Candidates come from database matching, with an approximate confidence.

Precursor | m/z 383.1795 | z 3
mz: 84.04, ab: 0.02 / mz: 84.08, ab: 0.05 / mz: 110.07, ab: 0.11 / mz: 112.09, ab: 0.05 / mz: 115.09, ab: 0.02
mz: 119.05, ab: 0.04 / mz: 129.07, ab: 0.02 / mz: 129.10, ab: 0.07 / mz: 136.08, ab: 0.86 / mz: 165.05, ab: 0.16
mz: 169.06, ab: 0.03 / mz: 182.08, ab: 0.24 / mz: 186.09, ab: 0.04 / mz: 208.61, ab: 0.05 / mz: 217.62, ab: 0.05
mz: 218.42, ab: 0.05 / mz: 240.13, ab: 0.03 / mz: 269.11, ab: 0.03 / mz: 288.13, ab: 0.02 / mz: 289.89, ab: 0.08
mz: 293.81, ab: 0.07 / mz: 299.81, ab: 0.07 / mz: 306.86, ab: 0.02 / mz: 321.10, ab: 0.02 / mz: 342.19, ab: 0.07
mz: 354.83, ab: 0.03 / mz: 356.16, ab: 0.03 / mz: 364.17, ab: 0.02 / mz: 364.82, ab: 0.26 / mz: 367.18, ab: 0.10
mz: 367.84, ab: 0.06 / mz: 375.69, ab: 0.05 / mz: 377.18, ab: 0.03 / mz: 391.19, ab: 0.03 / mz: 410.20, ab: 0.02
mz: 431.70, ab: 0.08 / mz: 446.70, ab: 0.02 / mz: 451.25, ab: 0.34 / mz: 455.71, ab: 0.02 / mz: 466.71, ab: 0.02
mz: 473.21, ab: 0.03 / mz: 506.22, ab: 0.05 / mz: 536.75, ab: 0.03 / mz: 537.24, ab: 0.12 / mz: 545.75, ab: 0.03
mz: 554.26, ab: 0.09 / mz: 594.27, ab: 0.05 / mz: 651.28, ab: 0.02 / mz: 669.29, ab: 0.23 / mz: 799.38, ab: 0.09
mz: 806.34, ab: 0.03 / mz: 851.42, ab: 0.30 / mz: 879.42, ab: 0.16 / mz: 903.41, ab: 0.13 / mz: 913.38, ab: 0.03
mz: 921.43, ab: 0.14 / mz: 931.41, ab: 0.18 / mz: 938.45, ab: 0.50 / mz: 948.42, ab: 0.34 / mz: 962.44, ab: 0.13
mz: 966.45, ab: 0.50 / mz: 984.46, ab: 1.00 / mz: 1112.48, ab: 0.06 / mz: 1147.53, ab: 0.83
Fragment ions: 84.04 is imm(E-H2O) | 110.07 is imm(H) | 112.09 is imm(R-NH3) | 136.08 is imm(Y) | 169.06 is b2-NH3 | 182.08 is y1 | 186.09 is b2 | 240.13 is b4 2+ | 269.11 is y2 | 342.19 is b3 | 364.17 is y8 3+ | 367.18 is b6-NH3 2+ | 375.69 is b6 2+ | 377.18 is p-H2O 3+ | 431.70 is b7-NH3 2+ | 473.21 is y7-NH3 2+ | 536.75 is y8-H2O 2+ | 537.24 is y8-NH3 2+ | 545.75 is y8 2+ | 554.26 is y4 | 594.27 is b5 | 651.28 is y5-H2O | 669.29 is y5 | 806.34 is y6 | 851.42 is a7 | 879.42 is b7 | 938.45 is a8 | 962.44 is y7 | 966.45 is b8 | 1147.53 is p
Possible peptides:
  GQRHDRESY | secure
Mods: none
Monoisotopic mass: 1146.5166 Da
Mass error: +0.0 ppm
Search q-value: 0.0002
Protein match: AF4/FMR2 family member 4 (AFF4, Q9UHB7)
Species: Homo sapiens
Observed mass: 1146.517 Da

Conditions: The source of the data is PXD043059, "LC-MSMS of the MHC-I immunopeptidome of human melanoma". Organism(s): Homo sapiens. The sample: extract: MHC class I immunoprecipitated peptides. The spectra come from peptides that were not subjected to protease digestion. MS/MS acquired on orbitrap.